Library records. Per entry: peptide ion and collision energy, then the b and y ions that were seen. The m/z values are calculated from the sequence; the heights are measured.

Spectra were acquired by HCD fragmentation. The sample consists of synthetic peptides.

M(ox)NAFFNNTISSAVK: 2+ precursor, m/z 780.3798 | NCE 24
<peaks>
    333.123 / 100.0 (b3)
    262.086 / 82.0 (b2)
    1080.568 / 66.0 (y10)
    1227.637 / 62.0 (y11)
    933.500 / 41.0 (y9)
    480.191 / 32.0 (b4)
    491.282 / 31.0 (y5)
    1298.674 / 22.0 (y12)
    819.457 / 16.0 (y8)
    147.113 / 11.0 (y1)
    705.414 / 11.0 (y7)
    404.250 / 10.0 (y4)
    604.366 / 9.0 (y6)
    627.260 / 9.0 (b5)
    246.181 / 8.0 (y2)
    317.218 / 7.0 (y3)
    614.322 / 3.0 (y11²⁺)
    741.302 / 3.0 (b6)
    1412.717 / 3.0 (y13)
    540.788 / 2.0 (y10²⁺)
    649.841 / 2.0 (y12²⁺)
    855.345 / 2.0 (b7)
    956.393 / 2.0 (b8)
    1069.477 / 2.0 (b9)
</peaks>

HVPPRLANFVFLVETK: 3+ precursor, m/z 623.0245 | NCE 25
<peaks>
    815.969 / 100.0 (y14²⁺)
    237.135 / 35.1 (b2)
    248.160 / 5.3 (y2)
    865.504 / 5.3 (y15²⁺)
    810.456 / 3.5 (b14²⁺)
    696.401 / 1.8 (b12²⁺)
</peaks>

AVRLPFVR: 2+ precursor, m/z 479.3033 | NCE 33
<peaks>
    175.119 / 100.0 (y1)
    518.309 / 50.0 (y4)
    684.419 / 46.0 (b6)
    631.393 / 34.0 (y5)
    783.488 / 23.0 (b7)
    171.113 / 16.0 (b2)
    327.214 / 16.0 (b3)
    269.179 / 7.0 (b5²⁺)
    440.298 / 7.0 (b4)
    394.250 / 4.0 (y6²⁺)
    421.256 / 3.0 (y3)
    443.785 / 2.0 (y7²⁺)
</peaks>

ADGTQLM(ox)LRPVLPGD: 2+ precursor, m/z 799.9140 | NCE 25
<peaks>
    288.119 / 100.0 (y3)
    1311.709 / 45.0 (b12)
    401.203 / 11.0 (y4)
    656.358 / 9.0 (b12²⁺)
    1002.504 / 8.0 (b9)
    1013.545 / 8.0 (y9)
    1126.629 / 8.0 (y10)
    597.324 / 7.0 (y6)
    753.425 / 7.0 (y7)
    1198.625 / 7.0 (b11)
    866.509 / 6.0 (y8)
    599.816 / 4.0 (b11²⁺)
    1254.688 / 3.0 (y11)
    345.140 / 2.0 (b4)
    473.199 / 2.0 (b5)
    501.755 / 2.0 (b9²⁺)
    586.283 / 2.0 (b6)
    704.884 / 2.0 (b13²⁺)
    733.395 / 1.0 (b14²⁺)
    846.403 / 1.0 (b8)
</peaks>

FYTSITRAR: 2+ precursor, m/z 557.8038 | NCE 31
<peaks>
    175.119 / 100.0 (y1)
    804.469 / 66.3 (y7)
    311.139 / 65.2 (b2)
    402.738 / 61.8 (y7²⁺)
    484.270 / 59.6 (y8²⁺)
    703.421 / 31.5 (y6)
    940.489 / 28.1 (b8)
    503.305 / 19.1 (y4)
    412.187 / 16.9 (b3)
    352.214 / 15.7 (y6²⁺)
    246.156 / 14.6 (y2)
    869.452 / 12.4 (b7)
    616.389 / 9.0 (y5)
    967.532 / 7.9 (y8)
</peaks>

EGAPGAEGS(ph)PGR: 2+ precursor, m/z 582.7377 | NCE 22
<peaks>
    454.187 / 100.0 (y9²⁺)
    907.367 / 14.0 (y9)
    489.706 / 7.0 (y10²⁺)
    258.108 / 6.0 (b3)
    553.213 / 6.0 (y5)
    682.256 / 6.0 (y6)
    329.193 / 5.0 (y3)
    810.314 / 3.0 (y8)
    187.071 / 2.0 (b2)
    355.161 / 2.0 (b4)
    483.220 / 2.0 (b6)
    612.262 / 2.0 (b7)
    753.293 / 2.0 (y7)
    496.192 / 1.0 (y4)
</peaks>